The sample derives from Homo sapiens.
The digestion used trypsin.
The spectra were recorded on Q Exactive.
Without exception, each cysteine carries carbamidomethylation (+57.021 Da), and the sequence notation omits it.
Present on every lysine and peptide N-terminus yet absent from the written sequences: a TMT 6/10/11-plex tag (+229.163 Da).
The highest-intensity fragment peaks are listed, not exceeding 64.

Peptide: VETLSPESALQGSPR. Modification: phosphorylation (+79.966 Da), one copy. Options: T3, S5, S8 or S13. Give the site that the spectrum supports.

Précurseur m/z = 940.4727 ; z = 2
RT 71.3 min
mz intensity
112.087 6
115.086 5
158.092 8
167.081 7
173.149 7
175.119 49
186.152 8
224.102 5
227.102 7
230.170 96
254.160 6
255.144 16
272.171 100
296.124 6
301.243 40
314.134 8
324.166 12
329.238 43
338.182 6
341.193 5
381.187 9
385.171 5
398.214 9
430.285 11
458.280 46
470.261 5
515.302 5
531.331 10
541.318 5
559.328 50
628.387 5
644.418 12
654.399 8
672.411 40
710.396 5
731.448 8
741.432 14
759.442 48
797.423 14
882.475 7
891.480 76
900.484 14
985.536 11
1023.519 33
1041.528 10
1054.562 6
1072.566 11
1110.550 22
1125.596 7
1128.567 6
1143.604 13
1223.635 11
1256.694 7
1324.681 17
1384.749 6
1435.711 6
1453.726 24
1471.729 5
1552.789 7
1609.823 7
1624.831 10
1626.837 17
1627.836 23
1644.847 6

The modification is assigned to S13: VETLSPESALQGS[Phospho]PR. Judged by b8+ at 1072.566, b9+ at 1143.604 and b10+ at 1256.694, the fit is to S13 and not to S8. What is seen for b5+ at 759.442, b8+ at 1072.566 and b9+ at 1143.604 fits S13 and does not fit S5. The ions b3+ at 559.328, b4+ at 672.411 and b5+ at 759.442 fit S13 and not T3.

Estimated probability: 99%
Assigned peaks:
- 175.119: y1+
- 272.171: y2+
- 329.238: b1+
- 458.280: b2+
- 559.328: b3+
- 672.411: b4+
- 759.442: b5+
- 985.536: b7+
- 1072.566: b8+
- 1143.604: b9+
- 1256.694: b10+
- 1384.749: b11+
- 158.092: y1-NH3+
- 254.160: y2-H2O+
- 255.144: y2-NH3+
- 341.193: y3-H3PO4+
- 398.214: y4-H3PO4+
- 710.396: y7-H3PO4+
- 797.423: y8-H3PO4+
- 1023.519: y10-H3PO4+
- 1110.550: y11-H3PO4+
- 1223.635: y12-H3PO4+
- 1324.681: y13-H3PO4+
- 1453.726: y14-H3PO4+
- 541.318: b3-H2O+
- 654.399: b4-H2O+
- 741.432: b5-H2O+
- 1054.562: b8-H2O+
- 1125.596: b9-H2O+
- 301.243: a1+
- 430.285: a2+
- 531.331: a3+
- 644.418: a4+
- 731.448: a5+
- 891.480: precursor-H3PO4++
- 227.102: int PE
- 296.124: int SPE-H2O
- 314.134: int SPE
- 385.171: int PESA
- 112.087: imm(R-NH3)
- 230.170: whole tag